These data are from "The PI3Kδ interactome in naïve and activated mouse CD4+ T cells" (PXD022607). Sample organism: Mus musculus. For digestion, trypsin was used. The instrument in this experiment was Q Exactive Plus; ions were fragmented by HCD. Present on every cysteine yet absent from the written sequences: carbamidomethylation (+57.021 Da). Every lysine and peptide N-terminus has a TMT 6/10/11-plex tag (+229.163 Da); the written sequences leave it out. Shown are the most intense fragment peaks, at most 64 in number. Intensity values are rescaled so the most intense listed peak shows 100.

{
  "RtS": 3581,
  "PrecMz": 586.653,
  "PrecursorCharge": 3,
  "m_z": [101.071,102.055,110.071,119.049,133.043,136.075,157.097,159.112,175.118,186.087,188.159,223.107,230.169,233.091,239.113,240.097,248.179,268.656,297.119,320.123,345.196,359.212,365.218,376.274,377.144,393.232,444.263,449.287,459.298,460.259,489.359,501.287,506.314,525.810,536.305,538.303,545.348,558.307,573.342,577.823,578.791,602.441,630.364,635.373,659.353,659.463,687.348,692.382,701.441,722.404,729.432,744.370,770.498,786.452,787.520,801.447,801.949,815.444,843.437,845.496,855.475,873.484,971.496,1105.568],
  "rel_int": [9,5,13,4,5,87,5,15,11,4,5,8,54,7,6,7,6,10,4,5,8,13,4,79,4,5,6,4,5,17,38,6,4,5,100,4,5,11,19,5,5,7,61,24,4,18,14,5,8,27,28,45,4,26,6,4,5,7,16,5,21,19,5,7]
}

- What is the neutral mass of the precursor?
  It is 1756.937 Da, since (m/z − 1.00728) × 3 gives that value.

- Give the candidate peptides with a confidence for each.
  {"ETIGVGSYSVCK": 0.99}

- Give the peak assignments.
  102.055 -> E immonium; 133.043 -> C(cam) immonium; 136.075 -> Y immonium; 157.097 -> int(GV); 230.169 -> whole tag; 268.656 -> y2^2+; 359.212 -> b1; 376.274 -> y1; 460.259 -> b2; 536.305 -> y2; 545.348 -> a3; 573.342 -> b3; 630.364 -> b4; 635.373 -> y3; 701.441 -> a5; 722.404 -> y4; 729.432 -> b5; 786.452 -> b6; 845.496 -> a7; 855.475 -> b7-H2O; 873.484 -> b7; 1105.568 -> b9-H2O

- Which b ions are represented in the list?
  b1, b2, b3, b4, b5, b6 and b7.